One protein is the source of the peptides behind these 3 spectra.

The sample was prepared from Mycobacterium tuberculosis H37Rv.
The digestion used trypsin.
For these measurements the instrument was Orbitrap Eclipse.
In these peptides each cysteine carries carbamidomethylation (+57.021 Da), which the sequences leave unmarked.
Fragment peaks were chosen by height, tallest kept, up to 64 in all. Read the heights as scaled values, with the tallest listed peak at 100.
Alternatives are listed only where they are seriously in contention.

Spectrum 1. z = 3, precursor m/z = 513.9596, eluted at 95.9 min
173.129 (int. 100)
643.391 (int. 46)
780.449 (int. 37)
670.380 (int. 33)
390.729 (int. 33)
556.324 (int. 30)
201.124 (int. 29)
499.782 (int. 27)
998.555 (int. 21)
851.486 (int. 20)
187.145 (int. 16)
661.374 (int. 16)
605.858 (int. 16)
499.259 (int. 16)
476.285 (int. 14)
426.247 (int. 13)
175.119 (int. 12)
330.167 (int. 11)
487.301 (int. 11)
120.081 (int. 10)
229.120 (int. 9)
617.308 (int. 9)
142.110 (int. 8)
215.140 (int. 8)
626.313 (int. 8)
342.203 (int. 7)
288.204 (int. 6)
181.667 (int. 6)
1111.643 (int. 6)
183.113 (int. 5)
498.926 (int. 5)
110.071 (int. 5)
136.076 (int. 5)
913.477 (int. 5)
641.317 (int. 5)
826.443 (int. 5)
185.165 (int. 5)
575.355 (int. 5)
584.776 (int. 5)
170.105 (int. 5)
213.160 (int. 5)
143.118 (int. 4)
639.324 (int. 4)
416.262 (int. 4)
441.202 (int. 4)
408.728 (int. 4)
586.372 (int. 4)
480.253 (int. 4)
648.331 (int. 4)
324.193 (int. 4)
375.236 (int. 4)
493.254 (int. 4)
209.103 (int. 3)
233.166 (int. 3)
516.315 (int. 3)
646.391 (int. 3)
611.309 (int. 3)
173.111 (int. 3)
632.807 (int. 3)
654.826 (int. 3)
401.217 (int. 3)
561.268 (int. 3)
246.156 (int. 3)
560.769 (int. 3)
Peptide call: SLEVIFAHGVAAVAR (0.99)
Annotation: 175.119 -> y1 +R, 246.156 -> y2 +A, 416.262 -> y4 +AV, 487.301 -> y5 +A, 586.372 -> y6 +V, 643.391 -> y7 +G, 780.449 -> y8 +H, 390.729 -> y8++, 851.486 -> y9 +A, 426.247 -> y9++, 998.555 -> y10 +F, 499.782 -> y10++, 1111.643 -> y11 +I, 556.324 -> y11++, 605.858 -> y12++ +V, 670.380 -> y13++ +E, 201.124 -> b2 +SL, 330.167 -> b3 +E, 661.374 -> y13-H2O++, 183.113 -> b2-H2O, 173.129 -> a2, 185.165 -> internal-VI-CO, 209.103 -> internal-AH, 213.160 -> internal-VI, 229.120 -> internal-EV, 324.193 -> internal-LEV-H2O, 342.203 -> internal-LEV, 110.071 -> imm(H), 120.081 -> imm(F)

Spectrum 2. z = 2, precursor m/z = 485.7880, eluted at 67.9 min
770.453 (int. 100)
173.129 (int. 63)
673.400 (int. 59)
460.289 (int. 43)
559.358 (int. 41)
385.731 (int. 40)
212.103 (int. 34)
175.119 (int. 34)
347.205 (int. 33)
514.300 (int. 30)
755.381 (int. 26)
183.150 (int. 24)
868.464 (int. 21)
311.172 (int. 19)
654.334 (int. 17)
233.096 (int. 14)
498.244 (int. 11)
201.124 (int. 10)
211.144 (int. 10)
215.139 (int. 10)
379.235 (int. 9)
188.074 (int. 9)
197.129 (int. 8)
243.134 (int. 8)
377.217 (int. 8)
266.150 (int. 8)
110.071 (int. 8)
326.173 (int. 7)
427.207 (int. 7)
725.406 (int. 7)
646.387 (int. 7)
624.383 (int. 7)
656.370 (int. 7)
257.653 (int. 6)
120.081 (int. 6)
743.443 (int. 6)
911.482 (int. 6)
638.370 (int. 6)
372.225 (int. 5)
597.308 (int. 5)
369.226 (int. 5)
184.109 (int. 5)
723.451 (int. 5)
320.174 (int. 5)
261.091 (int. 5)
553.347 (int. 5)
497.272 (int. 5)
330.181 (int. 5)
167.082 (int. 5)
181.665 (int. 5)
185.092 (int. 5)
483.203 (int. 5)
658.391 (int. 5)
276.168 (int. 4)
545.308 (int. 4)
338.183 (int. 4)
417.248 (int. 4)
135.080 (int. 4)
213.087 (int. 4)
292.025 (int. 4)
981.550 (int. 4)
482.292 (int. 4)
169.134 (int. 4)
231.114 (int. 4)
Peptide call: SIPNVLATR (0.99)
Annotation: 175.119 -> y1 +R, 276.168 -> y2 +T, 347.205 -> y3 +A, 460.289 -> y4 +L, 559.358 -> y5 +V, 673.400 -> y6 +N, 770.453 -> y7 +P, 385.731 -> y7++, 201.124 -> b2 +SI, 330.181 -> y3-NH3, 656.370 -> y6-NH3, 377.217 -> y7-NH3++, 173.129 -> a2, 183.150 -> internal-IP-CO, 184.109 -> internal-PN-CO, 211.144 -> internal-IP, 212.103 -> internal-PN, 311.172 -> internal-PNV

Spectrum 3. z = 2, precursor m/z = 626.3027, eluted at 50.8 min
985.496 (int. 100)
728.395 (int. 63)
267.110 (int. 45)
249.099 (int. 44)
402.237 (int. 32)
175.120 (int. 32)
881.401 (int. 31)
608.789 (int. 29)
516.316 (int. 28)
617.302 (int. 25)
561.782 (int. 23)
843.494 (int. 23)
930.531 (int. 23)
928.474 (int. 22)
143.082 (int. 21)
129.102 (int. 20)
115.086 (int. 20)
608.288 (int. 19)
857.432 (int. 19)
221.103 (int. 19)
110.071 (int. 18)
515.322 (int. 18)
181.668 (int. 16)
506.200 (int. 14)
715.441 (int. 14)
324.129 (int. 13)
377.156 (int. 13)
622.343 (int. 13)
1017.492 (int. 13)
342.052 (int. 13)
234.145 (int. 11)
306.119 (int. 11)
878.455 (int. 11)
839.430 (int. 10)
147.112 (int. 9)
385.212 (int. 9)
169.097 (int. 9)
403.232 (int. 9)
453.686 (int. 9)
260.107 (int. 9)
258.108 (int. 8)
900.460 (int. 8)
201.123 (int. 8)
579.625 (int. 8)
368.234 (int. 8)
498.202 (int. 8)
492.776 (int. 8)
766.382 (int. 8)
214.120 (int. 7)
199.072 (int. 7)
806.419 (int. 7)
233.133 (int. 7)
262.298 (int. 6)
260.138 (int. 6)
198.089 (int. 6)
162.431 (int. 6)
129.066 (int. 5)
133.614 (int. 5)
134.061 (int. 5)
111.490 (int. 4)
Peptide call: EHGAEPDLLDR (0.99)
Annotation: 175.120 -> y1 +R, 403.232 -> y3 +LD, 516.316 -> y4 +L, 728.395 -> y6 +PD, 857.432 -> y7 +E, 928.474 -> y8 +A, 985.496 -> y9 +G, 561.782 -> y10++ +H, 267.110 -> b2 +EH, 324.129 -> b3 +G, 839.430 -> y7-H2O, 249.099 -> b2-H2O, 306.119 -> b3-H2O, 377.156 -> b4-H2O, 506.200 -> b5-H2O, 617.302 -> p-H2O++, 129.066 -> internal-GA, 258.108 -> internal-GAE, 110.071 -> imm(H)

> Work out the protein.
Adenylosuccinate lyase (purB, I6XWA1).

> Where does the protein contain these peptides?
SIPNVLATR (2-10), SLEVIFAHGVAAVAR (115-129), EHGAEPDLLDR (404-414).

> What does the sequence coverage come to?
That is 35 of 472 residues, so 7%.